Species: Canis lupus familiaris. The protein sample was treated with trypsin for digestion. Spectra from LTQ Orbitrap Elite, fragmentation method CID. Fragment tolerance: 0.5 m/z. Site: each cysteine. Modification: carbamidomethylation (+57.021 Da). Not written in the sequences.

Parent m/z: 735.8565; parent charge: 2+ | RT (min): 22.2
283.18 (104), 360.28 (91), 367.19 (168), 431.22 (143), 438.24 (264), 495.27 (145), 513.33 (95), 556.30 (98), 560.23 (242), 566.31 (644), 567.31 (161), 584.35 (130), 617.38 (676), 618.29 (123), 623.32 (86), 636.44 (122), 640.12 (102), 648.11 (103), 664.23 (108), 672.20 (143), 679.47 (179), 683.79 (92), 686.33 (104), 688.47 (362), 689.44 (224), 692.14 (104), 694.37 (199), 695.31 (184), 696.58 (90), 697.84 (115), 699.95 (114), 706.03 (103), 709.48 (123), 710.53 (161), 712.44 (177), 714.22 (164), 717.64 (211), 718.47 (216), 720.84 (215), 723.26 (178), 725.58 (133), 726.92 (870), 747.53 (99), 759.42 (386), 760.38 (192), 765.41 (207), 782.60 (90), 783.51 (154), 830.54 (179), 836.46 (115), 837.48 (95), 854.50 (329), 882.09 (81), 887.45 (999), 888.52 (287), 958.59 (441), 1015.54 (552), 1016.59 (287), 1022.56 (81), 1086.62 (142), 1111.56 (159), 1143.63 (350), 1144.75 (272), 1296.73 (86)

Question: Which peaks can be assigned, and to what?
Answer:
360.28  y4
431.22  y5 +A
560.23  y6 +E
617.38  y7 +G
688.47  y8 +A
759.42  y9 +A
830.54  y10 +A
887.45  y11 +G
958.59  y12 +A
1015.54  y13 +G
1086.62  y14 +A
1143.63  y15 +G
636.44  y17^2 +GA
513.33  b8
584.35  b9 +A
712.44  b11 +GA
783.51  b12 +A
854.50  b13 +A
1111.56  b16 +GEA
1296.73  b19 +GGA
367.19  b6-H2O
438.24  b7-H2O
495.27  b8-H2O
566.31  b9-H2O
623.32  b10-H2O
694.37  b11-H2O
765.41  b12-H2O
836.46  b13-H2O
1022.56  b15-H2O
556.30  a9
726.92  prec-H2O^2
567.31  b9-H2O 13C
618.29  y7 13C
760.38  y9 13C
888.52  y11 13C
1016.59  y13 13C
1144.75  y15 13C

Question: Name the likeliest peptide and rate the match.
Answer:
- AGAGAGAGAGAAAGEAGGAR (confident, 99%)